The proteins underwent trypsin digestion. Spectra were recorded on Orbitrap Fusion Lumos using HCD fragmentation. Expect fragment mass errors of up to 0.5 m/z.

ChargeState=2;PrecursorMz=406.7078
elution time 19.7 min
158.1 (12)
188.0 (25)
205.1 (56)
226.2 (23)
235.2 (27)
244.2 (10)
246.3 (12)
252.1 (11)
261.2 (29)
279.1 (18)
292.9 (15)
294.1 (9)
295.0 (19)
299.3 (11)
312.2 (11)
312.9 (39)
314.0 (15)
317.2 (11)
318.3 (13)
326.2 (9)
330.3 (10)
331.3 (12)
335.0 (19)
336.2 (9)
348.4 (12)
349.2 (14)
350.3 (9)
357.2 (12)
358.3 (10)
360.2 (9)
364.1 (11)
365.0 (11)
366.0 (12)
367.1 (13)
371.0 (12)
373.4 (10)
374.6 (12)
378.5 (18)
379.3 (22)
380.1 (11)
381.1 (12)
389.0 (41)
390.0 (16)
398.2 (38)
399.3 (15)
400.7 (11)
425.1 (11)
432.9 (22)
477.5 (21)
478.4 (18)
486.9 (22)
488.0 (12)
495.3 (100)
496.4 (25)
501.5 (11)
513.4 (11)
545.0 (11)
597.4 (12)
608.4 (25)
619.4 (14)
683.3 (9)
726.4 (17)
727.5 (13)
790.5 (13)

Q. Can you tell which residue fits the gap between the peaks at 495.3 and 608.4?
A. Observed difference: 113.1. Matching residue: leucine or isoleucine (L/I). Residue mass: 113.1.

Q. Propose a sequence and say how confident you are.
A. GM[Oxidation]IPHNK
Chance of being right: 0.98

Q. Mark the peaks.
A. 205.1 (b(2)) | 244.2 (y(2)-NH3) | 261.2 (y(2)) | 495.3 (y(4)) | 496.4 (y(4) isotope) | 608.4 (y(5))

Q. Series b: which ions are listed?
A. b2.

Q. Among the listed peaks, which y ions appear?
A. y2, y4 and y5.

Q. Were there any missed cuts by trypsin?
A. No, none.